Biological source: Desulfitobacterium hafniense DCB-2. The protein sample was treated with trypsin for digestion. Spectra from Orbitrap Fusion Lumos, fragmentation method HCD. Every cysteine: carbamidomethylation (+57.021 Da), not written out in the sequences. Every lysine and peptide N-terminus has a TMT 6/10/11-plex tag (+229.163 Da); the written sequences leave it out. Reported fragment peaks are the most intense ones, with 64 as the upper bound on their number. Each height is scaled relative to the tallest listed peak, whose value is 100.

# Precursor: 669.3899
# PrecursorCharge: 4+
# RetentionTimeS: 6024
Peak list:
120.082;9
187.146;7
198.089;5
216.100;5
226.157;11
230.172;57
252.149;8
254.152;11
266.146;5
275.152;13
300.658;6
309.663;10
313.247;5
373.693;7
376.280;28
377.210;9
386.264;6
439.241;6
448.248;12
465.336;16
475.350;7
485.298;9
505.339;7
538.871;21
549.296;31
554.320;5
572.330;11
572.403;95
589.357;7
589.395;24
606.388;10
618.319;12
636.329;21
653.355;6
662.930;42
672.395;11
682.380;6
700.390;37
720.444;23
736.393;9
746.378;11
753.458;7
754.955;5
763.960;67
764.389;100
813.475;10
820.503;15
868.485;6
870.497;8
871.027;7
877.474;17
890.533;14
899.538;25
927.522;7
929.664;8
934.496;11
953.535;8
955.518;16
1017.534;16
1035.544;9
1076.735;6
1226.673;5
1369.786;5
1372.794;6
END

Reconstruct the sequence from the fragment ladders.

Precursor at m/z 669.3899 and 4+, hence neutral mass 2673.530 Da.

y ladder, starting at 19.018 for water plus a proton, read from the C-terminus:
y1 376.280: +357.262 = K(+229.16)
y2 475.350: +99.070 = V
y3 572.403: +97.053 = P
y4 929.664: +357.261 = K(+229.16)
y5 1076.735: +147.071 = F
Delta mass, final y ion to intact peptide (MH+): 1597.80 = a gap of unknown composition

b ions, from the N-terminus, starting at a proton (1.007):
b1 377.210: +376.203 = M(+15.99) with the terminal +229.16
b2 448.248: +71.038 = A
b3 549.296: +101.048 = T
b4 636.329: +87.033 = S
b5 764.389: +128.060 = Q
b6 877.474: +113.085 = L/I
b7 934.496: +57.022 = G
b8 1035.544: +101.048 = T

Across the two ladders, b 1035.544 to the complement of y 1076.735: 563.27 = a gap of unknown composition

Sequence with mass gaps: M[+15.9949]ATSQLGT[gap 563.27]FKPVK. Each L may be isoleucine.

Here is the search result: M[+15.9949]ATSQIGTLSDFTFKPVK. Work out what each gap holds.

LSDFT weighs 563.259, for the gap of 563.27.
Its calculated mass is 2673.502 Da, and the precursor gives 2673.530.

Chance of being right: 99%
Peak labels:
376.28 → y1
475.35 → y2
572.40 → y3
929.66 → y4
465.34 → y4^2
1076.74 → y5
538.87 → y5^2
589.40 → y6^2
662.93 → y7^2
720.44 → y8^2
763.96 → y9^2
820.50 → y10^2
871.03 → y11^2
899.54 → y12^2
377.21 → b1
448.25 → b2
549.30 → b3
636.33 → b4
764.39 → b5
877.47 → b6
934.50 → b7
1035.54 → b8
754.96 → y9-H2O^2
890.53 → y12-H2O^2
485.30 → b3-CH4SO
572.33 → b4-CH4SO
618.32 → b4-H2O
700.39 → b5-CH4SO
746.38 → b5-H2O
813.48 → b6-CH4SO
870.50 → b7-CH4SO
1017.53 → b8-H2O
736.39 → a5
198.09 → internal SQ-H2O
216.10 → internal SQ
505.34 → internal FK
606.39 → internal TFK
753.46 → internal FTFK
120.08 → immonium F
230.17 → intact tag